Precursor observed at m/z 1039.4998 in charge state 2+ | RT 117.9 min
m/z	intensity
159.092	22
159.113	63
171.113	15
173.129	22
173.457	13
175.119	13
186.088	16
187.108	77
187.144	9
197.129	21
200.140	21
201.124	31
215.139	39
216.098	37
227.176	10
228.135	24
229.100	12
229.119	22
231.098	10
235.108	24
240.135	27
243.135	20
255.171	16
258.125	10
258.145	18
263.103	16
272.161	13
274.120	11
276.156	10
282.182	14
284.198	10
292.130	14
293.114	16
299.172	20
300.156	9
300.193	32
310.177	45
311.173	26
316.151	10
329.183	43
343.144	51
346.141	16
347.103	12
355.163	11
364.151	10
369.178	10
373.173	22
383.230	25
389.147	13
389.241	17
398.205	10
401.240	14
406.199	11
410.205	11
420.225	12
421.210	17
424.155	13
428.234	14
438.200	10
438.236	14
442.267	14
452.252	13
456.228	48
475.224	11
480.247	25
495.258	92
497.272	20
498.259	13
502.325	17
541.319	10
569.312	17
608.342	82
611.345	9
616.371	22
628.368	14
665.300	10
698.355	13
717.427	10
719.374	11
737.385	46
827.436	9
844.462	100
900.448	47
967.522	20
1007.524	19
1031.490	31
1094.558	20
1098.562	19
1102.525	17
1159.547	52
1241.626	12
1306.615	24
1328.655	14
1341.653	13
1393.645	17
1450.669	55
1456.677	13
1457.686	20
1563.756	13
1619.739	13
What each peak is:
- 276.156: y_2
- 389.241: y_3
- 502.325: y_4
- 616.371: y_5
- 844.462: y_7
- 1007.524: y_8
- 1094.558: y_9
- 1241.626: y_10
- 1328.655: y_11
- 258.145: b_3
- 373.173: b_4
- 827.436: y_7-NH3
- 240.135: b_3-H2O
- 355.163: b_4-H2O
Assignment: GSIDFTESFSYPMNLLEK, 90%
Formula: C94H140N20O31S; Mass error: +6.6 ppm; Backbone bonds with an ion: 11 of 17; Observed mass: 2076.985 Da; Residues the ladder does not order: G1-I3, F5-E7, P12-M13, E17-K18
Probably co-isolated: SVLTNLGSFGAMYELGQYK/2 at m/z 1039.51, with b_2 187.108, b_3 300.193, y_2 310.177, b_4 401.240, y_3 438.236, y_4 495.258, y_5 608.342, b_6 628.368, y_6 737.385, y_7 900.448, y_8 1031.490, y_9 1102.525, y_10 1159.547, y_11 1306.615, b_13 1341.653, y_12 1393.645, y_13 1450.669, y_14 1563.756

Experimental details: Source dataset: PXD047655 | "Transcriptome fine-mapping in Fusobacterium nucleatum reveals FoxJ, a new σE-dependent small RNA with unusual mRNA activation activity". This one is from Fusobacterium nucleatum subsp. nucleatum ATCC 23726. Experimental condition: strain: ATCC 23726; material: cells; genome: NZ_CP028109.1. The protease used was trypsin. Note that the data were acquired on Orbitrap Fusion with HCD fragmentation.